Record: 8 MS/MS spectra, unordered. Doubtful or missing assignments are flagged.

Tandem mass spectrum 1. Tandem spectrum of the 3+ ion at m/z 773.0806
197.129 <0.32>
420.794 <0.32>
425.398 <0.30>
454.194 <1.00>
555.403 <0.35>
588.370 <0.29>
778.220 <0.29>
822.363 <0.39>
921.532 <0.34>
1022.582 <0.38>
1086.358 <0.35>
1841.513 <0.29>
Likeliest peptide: [Gln->pyro-Glu]-QLNDADTVLLTGATGYLGASLLK, probability 0.60
Peak annotations:
m/z 197.13: a2
m/z 454.19: b4
m/z 588.37: y6
m/z 822.36: b8-18
m/z 921.53: y9
m/z 1022.58: y10

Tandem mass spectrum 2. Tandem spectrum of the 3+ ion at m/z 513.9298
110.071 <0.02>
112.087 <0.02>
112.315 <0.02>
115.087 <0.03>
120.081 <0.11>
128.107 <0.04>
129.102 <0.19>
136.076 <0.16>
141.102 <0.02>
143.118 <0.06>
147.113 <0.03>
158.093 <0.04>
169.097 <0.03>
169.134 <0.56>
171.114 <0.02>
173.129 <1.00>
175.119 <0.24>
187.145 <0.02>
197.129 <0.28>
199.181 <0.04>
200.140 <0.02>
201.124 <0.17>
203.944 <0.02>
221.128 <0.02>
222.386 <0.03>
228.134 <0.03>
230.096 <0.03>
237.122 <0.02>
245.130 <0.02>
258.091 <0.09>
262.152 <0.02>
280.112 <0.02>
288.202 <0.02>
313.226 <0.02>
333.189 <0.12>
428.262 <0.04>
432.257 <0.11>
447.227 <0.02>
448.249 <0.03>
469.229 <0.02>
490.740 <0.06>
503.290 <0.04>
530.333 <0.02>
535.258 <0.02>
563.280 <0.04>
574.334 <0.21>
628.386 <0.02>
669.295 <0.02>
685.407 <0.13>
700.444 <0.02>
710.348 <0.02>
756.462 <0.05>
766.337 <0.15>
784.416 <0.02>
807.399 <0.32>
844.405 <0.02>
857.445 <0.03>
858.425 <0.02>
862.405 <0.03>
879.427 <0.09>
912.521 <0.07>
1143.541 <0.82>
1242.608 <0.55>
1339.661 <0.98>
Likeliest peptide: SLPC[Carbamidomethyl]FKPFDSSVR, probability 0.90
Matched intensity: 49%
Peak annotations:
m/z 112.09: R-17 immonium
m/z 120.08: F immonium
m/z 158.09: y1-17
m/z 173.13: a2
m/z 175.12: y1
m/z 201.12: b2
m/z 230.10: int(PC[Carbamidomethyl]-28)
m/z 245.13: int(PF)
m/z 258.09: int(PC[Carbamidomethyl])
m/z 448.25: y4
m/z 563.28: y5
m/z 710.35: y6
m/z 807.40: y7
m/z 1242.61: y10
m/z 1339.66: y11

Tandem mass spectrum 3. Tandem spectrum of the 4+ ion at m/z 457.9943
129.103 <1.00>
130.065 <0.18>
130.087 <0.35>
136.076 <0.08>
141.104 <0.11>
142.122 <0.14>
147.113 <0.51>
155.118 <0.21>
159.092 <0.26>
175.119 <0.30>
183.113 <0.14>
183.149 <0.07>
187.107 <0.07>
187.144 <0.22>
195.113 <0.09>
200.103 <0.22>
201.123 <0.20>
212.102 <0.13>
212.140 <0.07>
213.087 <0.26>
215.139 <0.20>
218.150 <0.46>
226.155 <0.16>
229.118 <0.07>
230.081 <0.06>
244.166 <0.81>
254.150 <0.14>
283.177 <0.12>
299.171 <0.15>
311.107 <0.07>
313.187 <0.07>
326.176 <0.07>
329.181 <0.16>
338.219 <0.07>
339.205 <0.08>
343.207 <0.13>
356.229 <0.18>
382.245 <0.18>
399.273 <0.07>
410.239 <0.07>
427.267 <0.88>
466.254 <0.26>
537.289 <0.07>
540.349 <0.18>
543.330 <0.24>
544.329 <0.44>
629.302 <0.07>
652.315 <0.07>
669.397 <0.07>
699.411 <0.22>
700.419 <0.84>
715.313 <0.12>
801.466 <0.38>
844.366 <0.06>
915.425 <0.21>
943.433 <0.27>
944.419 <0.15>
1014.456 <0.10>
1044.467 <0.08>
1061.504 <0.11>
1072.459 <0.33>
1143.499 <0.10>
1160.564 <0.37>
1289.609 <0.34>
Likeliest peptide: KVQALEVERDQWEAK, probability 0.99
Matched intensity: 42% | Protein match: Tropomyosin (BJF96_g1428, A0A2J8D5W4) | Protein's organism: Verticillium dahliae
Peak annotations:
m/z 129.10: y1-18
m/z 130.09: y1-17
m/z 147.11: y1
m/z 159.09: W immonium
m/z 201.12: y2-17
m/z 218.15: y2
m/z 299.17: int(VQA)
m/z 313.19: int(QAL)
m/z 329.18: y3-18
m/z 338.22: b3-18
m/z 339.21: b3-17
m/z 356.23: b3
m/z 399.27: a4
m/z 410.24: b4-17
m/z 427.27: b4
m/z 540.35: b5
m/z 669.40: b6
m/z 915.43: y7-17
m/z 1044.47: y8-17
m/z 1061.50: y8
m/z 1160.56: y9
m/z 1289.61: y10

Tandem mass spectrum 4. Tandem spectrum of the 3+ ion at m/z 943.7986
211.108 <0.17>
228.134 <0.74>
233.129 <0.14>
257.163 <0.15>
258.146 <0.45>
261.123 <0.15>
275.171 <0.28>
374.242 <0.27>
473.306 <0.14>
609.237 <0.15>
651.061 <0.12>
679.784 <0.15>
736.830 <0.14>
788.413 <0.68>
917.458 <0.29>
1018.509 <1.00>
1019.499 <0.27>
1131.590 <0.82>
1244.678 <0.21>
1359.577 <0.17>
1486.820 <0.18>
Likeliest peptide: INPYM[Oxidation]SNPC[Carbamidomethyl]HIELILTEGEEVVQK, probability 0.90
Matched intensity: 89%
Peak annotations:
m/z 211.11: b2-17
m/z 228.13: b2
m/z 233.13: int(PY-28)
m/z 257.16: y2-18
m/z 258.15: y2-17
m/z 261.12: int(PY)
m/z 275.17: y2
m/z 374.24: y3
m/z 473.31: y4
m/z 609.24: int(PYM[Oxidation]SN)
m/z 736.83: b12^2
m/z 788.41: y7
m/z 917.46: y8
m/z 1018.51: y9
m/z 1131.59: y10
m/z 1244.68: y11
m/z 1486.82: y13

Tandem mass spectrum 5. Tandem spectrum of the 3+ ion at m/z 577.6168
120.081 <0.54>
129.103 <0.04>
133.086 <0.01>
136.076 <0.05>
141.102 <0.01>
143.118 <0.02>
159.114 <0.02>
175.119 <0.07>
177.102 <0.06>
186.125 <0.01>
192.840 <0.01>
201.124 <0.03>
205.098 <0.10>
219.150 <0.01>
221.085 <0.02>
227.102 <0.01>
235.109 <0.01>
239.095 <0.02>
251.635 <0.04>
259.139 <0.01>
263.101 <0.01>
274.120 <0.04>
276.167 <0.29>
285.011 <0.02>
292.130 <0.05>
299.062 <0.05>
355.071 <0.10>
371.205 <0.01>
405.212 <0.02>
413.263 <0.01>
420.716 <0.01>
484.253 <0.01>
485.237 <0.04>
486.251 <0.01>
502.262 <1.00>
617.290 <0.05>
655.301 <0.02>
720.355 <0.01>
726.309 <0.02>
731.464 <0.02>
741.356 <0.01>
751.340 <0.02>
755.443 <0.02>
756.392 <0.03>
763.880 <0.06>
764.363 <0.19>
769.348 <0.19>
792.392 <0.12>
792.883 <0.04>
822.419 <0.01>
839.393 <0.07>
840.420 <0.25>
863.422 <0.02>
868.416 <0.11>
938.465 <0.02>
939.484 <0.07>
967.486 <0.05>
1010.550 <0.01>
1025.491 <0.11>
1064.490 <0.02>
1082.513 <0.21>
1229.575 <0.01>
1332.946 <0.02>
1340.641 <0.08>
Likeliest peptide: M[Oxidation]LIQFYDIASQETR, probability 0.85 or M[Oxidation]LIQFDYIASQETR, probability 0.05
The order of two neighbouring residues is in doubt.
Matched intensity: 52% | Protein match: non-specific serine/threonine protein kinase (BJF96_g10275, A0A2J8BNR8) | Protein's organism: Verticillium dahliae
Peak annotations (top candidate):
m/z 120.08: F immonium
m/z 136.08: Y immonium
m/z 175.12: y1
m/z 259.14: y2-17
m/z 276.17: y2
m/z 405.21: y3
m/z 484.25: b4-18
m/z 485.24: b4-17
m/z 502.26: b4
m/z 792.39: y13^2
m/z 1064.49: y9-18
m/z 1082.51: y9
m/z 1229.58: y10

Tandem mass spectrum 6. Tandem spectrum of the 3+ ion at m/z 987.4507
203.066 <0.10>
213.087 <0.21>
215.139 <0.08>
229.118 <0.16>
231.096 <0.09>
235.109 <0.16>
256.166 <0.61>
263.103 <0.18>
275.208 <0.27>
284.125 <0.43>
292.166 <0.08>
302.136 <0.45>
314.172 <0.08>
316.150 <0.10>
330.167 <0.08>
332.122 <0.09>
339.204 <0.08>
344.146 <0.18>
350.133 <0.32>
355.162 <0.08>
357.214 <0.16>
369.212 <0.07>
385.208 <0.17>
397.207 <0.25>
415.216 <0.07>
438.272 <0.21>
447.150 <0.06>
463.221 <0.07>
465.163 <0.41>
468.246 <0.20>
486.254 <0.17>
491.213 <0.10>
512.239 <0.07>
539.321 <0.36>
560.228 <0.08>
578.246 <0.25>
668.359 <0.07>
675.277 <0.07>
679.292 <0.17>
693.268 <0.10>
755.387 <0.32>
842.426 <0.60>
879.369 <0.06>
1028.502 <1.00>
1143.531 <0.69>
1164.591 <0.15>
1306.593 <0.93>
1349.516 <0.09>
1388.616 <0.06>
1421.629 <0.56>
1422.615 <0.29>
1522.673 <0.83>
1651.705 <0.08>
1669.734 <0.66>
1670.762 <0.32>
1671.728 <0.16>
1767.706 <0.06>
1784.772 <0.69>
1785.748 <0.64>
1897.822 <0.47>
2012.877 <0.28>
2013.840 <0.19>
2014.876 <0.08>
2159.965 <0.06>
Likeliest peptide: ALAETLDSFDLDFTDYDWSSETYKK, probability 0.99
Matched intensity: 80% | Protein match: D-malate dehydrogenase (decarboxylating) (BJF96_g6587, A0A2J8BZI8) | Protein's organism: Verticillium dahliae
Peak annotations:
m/z 203.07: int(DS)
m/z 213.09: int(ET-18)
m/z 215.14: int(TL)
m/z 229.12: int(LD)
m/z 231.10: int(ET)
m/z 235.11: int(SF)
m/z 256.17: b3
m/z 263.10: int(FD)
m/z 275.21: y2
m/z 284.13: int(AET-18)
m/z 292.17: int(YK)
m/z 302.14: int(AET)
m/z 314.17: int(LAE)
m/z 316.15: int(LDS)
m/z 330.17: int(TLD)
m/z 332.12: int(DSF-18)
m/z 344.15: int(DLD)
m/z 350.13: int(DSF)
m/z 357.21: a4
m/z 385.21: b4
m/z 415.22: int(LAET)
m/z 438.27: y3
m/z 463.22: int(LDSF)
m/z 465.16: int(DSFD)
m/z 468.25: b5-18
m/z 486.25: b5
m/z 491.21: int(FDLD)
m/z 539.32: y4
m/z 668.36: y5
m/z 755.39: y6
m/z 842.43: y7
m/z 1028.50: y8
m/z 1143.53: y9
m/z 1306.59: y10
m/z 1388.62: y23^2
m/z 1421.63: y11
m/z 1522.67: y12
m/z 1651.71: y13-18
m/z 1669.73: y13
m/z 1784.77: y14
m/z 1897.82: y15
m/z 2012.88: y16
m/z 2159.97: y17

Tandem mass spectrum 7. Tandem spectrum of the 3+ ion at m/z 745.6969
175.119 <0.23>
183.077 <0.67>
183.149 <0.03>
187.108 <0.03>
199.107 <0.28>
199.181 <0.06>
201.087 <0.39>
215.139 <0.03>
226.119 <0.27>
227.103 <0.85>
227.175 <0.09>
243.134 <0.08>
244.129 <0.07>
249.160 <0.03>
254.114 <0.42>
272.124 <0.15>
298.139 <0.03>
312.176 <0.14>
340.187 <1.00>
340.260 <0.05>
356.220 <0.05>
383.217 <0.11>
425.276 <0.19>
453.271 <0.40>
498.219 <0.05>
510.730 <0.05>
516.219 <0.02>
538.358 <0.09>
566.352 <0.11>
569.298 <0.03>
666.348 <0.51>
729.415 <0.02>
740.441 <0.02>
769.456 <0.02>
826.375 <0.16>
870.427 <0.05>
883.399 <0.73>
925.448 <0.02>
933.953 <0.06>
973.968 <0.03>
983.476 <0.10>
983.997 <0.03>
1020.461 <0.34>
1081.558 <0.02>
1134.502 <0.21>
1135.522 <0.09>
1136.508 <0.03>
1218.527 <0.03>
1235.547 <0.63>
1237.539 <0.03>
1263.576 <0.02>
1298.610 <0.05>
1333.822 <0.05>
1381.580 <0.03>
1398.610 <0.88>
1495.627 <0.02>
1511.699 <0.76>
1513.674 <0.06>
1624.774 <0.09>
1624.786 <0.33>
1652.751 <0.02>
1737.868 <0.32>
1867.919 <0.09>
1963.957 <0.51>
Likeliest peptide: [Acetyl]-ASAPELILYTNHGC[Carbamidomethyl]PWAHR, probability 0.99
Matched intensity: 86%
Peak annotations:
m/z 175.12: y1
m/z 183.08: b2-18
m/z 199.11: int(PE-28)
m/z 199.18: int(LI-28)
m/z 201.09: b2
m/z 215.14: int(EL-28)
m/z 227.10: int(PE)
m/z 227.18: int(LI)
m/z 243.13: int(EL)
m/z 244.13: a3
m/z 254.11: b3-18
m/z 272.12: b3
m/z 298.14: int(APE)
m/z 312.18: y2
m/z 340.19: int(PEL)
m/z 340.26: int(LIL)
m/z 356.22: int(ELI)
m/z 383.22: y3
m/z 453.27: int(PELI)
m/z 498.22: b5
m/z 510.73: y8^2
m/z 516.22: int(YTNH)
m/z 566.35: int(PELIL)
m/z 569.30: y4
m/z 666.35: y5
m/z 729.42: int(PELILY)
m/z 826.38: y6
m/z 883.40: y7
m/z 925.45: y15-17^2
m/z 933.95: y15^2
m/z 973.97: y16-17^2
m/z 1020.46: y8
m/z 1134.50: y9
m/z 1218.53: y10-17
m/z 1235.55: y10
m/z 1381.58: y11-17
m/z 1398.61: y11
m/z 1511.70: y12
m/z 1624.77: y13
m/z 1737.87: y14
m/z 1963.96: y16

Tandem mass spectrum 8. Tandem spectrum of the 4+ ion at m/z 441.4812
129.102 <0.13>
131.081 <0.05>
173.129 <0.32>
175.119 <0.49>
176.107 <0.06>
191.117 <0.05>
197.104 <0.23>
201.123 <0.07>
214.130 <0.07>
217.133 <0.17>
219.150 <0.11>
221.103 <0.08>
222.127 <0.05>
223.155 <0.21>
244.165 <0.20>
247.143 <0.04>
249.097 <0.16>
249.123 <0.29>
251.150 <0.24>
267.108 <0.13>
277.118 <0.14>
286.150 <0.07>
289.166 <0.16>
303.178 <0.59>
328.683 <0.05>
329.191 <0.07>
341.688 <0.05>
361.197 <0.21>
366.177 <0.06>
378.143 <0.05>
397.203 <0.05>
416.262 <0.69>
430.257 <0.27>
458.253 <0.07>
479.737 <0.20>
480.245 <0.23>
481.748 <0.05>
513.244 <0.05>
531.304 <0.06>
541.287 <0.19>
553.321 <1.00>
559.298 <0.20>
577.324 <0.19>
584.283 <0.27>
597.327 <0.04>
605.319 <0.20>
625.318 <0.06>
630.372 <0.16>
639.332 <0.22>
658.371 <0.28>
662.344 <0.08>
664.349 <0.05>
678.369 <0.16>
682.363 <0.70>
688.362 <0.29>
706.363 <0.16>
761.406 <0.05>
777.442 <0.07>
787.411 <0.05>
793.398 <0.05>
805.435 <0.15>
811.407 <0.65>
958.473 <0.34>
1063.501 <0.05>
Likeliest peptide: FGRPFTVFEEHIQR, probability 0.99
Matched intensity: 71%
Peak annotations:
m/z 173.13: int(TV-28)
m/z 175.12: y1
m/z 201.12: int(TV)
m/z 214.13: int(GR)
m/z 219.15: int(VF-28)
m/z 223.16: int(HI-28)
m/z 247.14: int(VF)
m/z 249.10: int(EH-18)
m/z 249.12: int(FT)
m/z 251.15: int(HI)
m/z 267.11: int(EH)
m/z 277.12: int(FE)
m/z 286.15: y2-17
m/z 303.18: y2
m/z 341.69: y5^2
m/z 361.20: b3
m/z 397.20: y6-18^2
m/z 416.26: y3
m/z 430.26: a4
m/z 458.25: b4
m/z 479.74: y7^2
m/z 553.32: y4
m/z 577.32: a5
m/z 605.32: b5
m/z 664.35: y5-18
m/z 678.37: a6
m/z 682.36: y5
m/z 688.36: b6-18
m/z 706.36: b6
m/z 777.44: a7
m/z 793.40: y6-18
m/z 805.44: b7
m/z 811.41: y6
m/z 958.47: y7

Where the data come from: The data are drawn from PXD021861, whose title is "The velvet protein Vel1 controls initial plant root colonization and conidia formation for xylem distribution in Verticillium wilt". The sample derives from Verticillium dahliae JR2. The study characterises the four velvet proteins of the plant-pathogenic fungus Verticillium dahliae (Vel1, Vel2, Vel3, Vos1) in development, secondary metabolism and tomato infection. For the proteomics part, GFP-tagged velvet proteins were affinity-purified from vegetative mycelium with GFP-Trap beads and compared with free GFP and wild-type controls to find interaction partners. Peptides were produced with trypsin as the protease. Mass spectrometer used: Q Exactive HF. The software merged each recognised isotope cluster into one peak at charge 1.